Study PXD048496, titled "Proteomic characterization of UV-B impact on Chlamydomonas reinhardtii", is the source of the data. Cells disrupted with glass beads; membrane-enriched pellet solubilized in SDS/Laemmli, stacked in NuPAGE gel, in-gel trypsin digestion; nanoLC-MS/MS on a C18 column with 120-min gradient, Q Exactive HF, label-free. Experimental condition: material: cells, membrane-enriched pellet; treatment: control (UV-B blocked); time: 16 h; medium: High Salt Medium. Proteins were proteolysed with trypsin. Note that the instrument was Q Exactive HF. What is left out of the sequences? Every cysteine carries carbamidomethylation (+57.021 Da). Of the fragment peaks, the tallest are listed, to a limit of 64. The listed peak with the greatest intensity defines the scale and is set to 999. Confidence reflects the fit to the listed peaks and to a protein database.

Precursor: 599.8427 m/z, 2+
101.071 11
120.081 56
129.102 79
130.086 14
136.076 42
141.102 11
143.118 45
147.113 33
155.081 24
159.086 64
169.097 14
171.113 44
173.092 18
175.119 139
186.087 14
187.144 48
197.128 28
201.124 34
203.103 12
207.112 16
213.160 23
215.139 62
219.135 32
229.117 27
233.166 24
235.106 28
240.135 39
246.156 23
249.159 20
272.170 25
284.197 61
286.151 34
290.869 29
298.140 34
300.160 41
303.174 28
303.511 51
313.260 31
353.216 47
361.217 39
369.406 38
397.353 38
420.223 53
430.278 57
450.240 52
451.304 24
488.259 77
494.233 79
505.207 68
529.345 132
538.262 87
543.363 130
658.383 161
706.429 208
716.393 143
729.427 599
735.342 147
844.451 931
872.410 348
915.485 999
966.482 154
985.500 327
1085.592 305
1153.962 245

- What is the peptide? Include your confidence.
  LGLADAELLQR, firm

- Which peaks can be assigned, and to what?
  915.485,y8
844.451,y7
729.427,y6
1085.592,y10
658.383,y5
175.119,y1
529.345,y4
284.197,b3
143.118,a2
171.113,b2
286.151,y2-17
303.174,y2
101.071,Q immonium

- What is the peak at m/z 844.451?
  m/z 844.451 is identified as y7, representing the last 7 residues (DAELLQR), charge 1+.

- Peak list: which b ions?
  b2 and b3.